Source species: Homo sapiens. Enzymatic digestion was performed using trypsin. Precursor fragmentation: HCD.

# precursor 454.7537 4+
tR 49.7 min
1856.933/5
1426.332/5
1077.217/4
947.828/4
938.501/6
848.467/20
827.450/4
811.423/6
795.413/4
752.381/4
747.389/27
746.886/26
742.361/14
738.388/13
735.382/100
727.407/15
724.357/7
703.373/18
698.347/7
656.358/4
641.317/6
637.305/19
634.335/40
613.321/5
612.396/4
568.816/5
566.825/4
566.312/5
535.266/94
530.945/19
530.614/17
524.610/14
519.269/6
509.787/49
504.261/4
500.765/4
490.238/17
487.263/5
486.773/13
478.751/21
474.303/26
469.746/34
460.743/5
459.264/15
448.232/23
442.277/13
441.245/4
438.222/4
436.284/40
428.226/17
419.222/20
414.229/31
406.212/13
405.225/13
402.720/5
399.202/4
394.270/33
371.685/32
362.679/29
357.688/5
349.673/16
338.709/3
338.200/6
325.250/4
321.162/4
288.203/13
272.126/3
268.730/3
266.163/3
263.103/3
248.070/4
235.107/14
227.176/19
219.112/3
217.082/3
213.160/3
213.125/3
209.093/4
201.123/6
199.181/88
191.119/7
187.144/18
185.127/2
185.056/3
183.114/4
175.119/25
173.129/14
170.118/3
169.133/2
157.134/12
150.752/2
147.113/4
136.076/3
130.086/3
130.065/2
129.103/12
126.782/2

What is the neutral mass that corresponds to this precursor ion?
1814.986 Da, the result of (m/z minus 1.00728) times 4.

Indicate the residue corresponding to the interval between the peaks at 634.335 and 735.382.
Delta = 101.047; match: threonine (T) (residue mass 101.048).

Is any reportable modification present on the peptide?
Yes. Mods: carbamidomethylation on C13.

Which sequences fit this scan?
LLPSYRHTITVSC(+57.02)LR (confidence 0.99)

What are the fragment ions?
imm Y = 136.076, y1 = 175.119, a2 = 199.181, b2 = 227.176, y2 = 288.203, y3 = 448.232, y13^3 = 530.614, y13^3 13C = 530.945, y4 = 535.266, y10-17^2 = 613.321, y5 = 634.335, int. PSYRH = 641.317, y11^2 = 703.373, y6 = 735.382, int. PSYRHT = 742.361, y12^2 = 746.886, y12^2 13C = 747.389, y13^2 = 795.413, y7 = 848.467